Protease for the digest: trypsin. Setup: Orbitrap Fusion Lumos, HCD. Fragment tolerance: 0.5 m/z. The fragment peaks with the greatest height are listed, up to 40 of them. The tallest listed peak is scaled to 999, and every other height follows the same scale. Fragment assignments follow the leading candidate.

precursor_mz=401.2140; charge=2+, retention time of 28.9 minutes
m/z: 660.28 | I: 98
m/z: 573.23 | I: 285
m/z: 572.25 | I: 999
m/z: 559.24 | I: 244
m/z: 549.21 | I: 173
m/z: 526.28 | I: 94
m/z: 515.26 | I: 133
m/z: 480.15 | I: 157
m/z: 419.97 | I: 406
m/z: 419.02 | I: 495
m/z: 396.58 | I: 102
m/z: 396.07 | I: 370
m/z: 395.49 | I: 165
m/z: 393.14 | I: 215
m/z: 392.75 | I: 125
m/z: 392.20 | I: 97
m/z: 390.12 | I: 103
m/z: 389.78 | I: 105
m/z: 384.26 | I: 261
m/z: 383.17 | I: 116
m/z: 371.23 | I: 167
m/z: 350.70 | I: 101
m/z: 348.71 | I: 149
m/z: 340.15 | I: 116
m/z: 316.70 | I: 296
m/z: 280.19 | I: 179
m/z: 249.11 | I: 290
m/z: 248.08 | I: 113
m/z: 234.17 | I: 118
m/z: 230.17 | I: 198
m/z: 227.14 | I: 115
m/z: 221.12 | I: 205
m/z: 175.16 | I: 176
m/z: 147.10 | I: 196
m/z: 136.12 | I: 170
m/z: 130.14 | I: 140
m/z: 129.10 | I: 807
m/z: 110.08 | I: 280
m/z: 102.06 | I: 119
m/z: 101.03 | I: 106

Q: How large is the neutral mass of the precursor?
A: It is 800.413 Da, since (m/z − 1.00728) × 2 gives that value.

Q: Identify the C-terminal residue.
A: Residue: arginine (R).

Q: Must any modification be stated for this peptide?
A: None to report.

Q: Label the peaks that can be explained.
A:
| m/z | ion |
|---|---|
| 175.16 | y1+ |
| 515.26 | y5+ |
| 572.25 | y6+ |
| 350.70 | y7++ |
| 230.17 | b2+ |
| 384.26 | b4+ |
| 392.20 | precursor-H2O++ |
| 573.23 | y6+ 13C |

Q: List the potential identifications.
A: TKGPAGDR
Posterior probability: 98%
Next best: -

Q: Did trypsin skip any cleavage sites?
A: n = 1; after K2.

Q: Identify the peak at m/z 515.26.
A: m/z 515.26 is due to y5+, that is, the last 5 residues (PAGDR), charge 1+.